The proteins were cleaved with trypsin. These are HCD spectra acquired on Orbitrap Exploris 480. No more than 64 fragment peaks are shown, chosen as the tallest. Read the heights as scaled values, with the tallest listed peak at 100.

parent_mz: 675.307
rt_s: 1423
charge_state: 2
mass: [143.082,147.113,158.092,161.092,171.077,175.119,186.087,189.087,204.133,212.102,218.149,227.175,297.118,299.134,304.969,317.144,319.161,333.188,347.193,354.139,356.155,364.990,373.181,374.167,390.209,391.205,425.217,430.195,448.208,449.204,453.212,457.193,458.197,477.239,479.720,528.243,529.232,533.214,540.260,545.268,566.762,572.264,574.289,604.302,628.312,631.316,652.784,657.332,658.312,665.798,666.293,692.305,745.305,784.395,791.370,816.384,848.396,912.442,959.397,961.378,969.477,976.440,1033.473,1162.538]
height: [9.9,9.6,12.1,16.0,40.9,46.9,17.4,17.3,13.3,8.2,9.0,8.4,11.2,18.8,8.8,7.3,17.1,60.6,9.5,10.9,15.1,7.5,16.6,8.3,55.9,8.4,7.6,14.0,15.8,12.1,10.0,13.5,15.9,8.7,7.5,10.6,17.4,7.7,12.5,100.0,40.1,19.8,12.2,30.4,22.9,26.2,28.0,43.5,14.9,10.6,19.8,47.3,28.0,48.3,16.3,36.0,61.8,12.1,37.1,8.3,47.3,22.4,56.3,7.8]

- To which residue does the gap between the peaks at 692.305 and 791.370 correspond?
  Between the peaks lies a gap of 99.065, matching valine (V), for which the residue mass is 99.068.

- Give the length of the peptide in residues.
  13 residues.

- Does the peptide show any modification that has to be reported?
  Yes, the following: oxidation on M8.

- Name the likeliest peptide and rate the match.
  STQGQGVM[Oxidation]PDGTR (prob. 0.90)

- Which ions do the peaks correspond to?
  {"175.119": "y_1", "333.188": "y_3", "545.268": "y_5", "692.305": "y_6", "791.370": "y_7", "848.396": "y_8", "976.440": "y_9", "1033.473": "y_10", "189.087": "b_2", "317.144": "b_3", "374.167": "b_4", "658.312": "b_7", "158.092": "y_1-NH3", "528.243": "y_5-NH3", "784.395": "y_8-CH4SO", "479.720": "y_9-H2O^2", "969.477": "y_10-CH4SO", "572.264": "y_11-H2O^2", "171.077": "b_2-H2O", "299.134": "b_3-H2O", "356.155": "b_4-H2O", "161.092": "a_2", "186.087": "int(QG)"}

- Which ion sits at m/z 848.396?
  The peak at m/z 848.396 is assigned to y_8, which represents the last 8 residues (GVMPDGTR), charge 1+.

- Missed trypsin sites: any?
  No missed sites.

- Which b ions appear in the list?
  b2, b3, b4 and b7.

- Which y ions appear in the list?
  y1, y3, y5, y6, y7, y8, y9 and y10.